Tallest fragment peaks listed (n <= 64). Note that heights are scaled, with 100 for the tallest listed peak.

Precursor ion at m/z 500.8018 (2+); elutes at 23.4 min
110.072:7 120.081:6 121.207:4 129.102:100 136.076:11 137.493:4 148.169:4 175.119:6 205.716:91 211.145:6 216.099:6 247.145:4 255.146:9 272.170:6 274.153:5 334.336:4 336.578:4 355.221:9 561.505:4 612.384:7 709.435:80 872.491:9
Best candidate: KYPLINPR (firm)
Modified residues: none
Molecular formula: C47H77N13O11
Precursor mass error: +2.5 ppm
Share of listed intensity explained: 37%
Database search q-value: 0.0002
Source protein: Vitamin B12-dependent ribonucleoside-diphosphate reductase (rnr, E7FHX6)
Species: Pyrococcus furiosus
Observed mass: 999.589 Da
Order taken from the database: L4-N6
Assigned peaks: 136.076: immonium Y, 175.119: y1, 255.146: y2-NH3, 272.170: y2, 274.153: b2-H2O, 355.221: y6^2+, 612.384: y5, 709.435: y6, 872.491: y7

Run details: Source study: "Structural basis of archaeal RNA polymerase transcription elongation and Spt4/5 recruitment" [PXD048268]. The sample is from Pyrococcus furiosus. Sample details: strain: HisOnly; material: His-tag affinity eluate from cell lysate; genotype: plasmid expressing 6xHis-tag only; treatment: pulldown bait: His-tag only (control); time: 12 hours growth; medium: half-strength SME with yeast extract, peptone, pyruvate; setting: 95 °C, anaerobic. Protein cleavage by trypsin. The instrument used was Q Exactive HF.